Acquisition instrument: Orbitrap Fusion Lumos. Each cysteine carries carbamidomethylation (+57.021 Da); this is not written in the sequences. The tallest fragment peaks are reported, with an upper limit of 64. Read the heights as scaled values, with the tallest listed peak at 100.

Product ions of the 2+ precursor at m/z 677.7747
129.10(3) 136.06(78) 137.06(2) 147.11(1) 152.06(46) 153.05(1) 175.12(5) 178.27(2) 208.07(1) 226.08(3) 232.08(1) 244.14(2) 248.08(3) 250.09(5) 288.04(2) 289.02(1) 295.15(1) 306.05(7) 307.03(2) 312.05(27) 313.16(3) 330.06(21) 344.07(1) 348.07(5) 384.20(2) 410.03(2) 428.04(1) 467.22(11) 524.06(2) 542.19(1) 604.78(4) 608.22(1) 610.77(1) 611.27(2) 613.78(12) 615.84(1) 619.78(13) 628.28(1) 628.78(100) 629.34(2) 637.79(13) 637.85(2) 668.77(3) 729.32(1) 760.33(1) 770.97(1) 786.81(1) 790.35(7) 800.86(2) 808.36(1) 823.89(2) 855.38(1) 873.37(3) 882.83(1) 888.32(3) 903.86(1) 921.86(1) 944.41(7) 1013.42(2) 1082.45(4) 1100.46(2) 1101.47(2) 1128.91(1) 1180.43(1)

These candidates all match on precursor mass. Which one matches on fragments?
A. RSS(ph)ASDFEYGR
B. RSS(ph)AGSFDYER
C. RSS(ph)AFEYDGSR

Best fit: B
b and y ions matched: 5 for A, 8 for B and 5 for C.

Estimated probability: 95%
What each peak is: y1 175.12, b2 244.14, b3-H3PO4 313.16, b4-H3PO4 384.20, y3 467.22, b6-H2O 608.22, p-H3PO4²⁺ 628.78, p-H2O²⁺ 668.77, y5 729.32, b8-H3PO4 790.35, y7 873.37, b8 888.32, y8 944.41, y9-H3PO4 1013.42, b10-H3PO4 1082.45, y10-H3PO4 1100.46, y10-H3PO4 13C 1101.47, b10 1180.43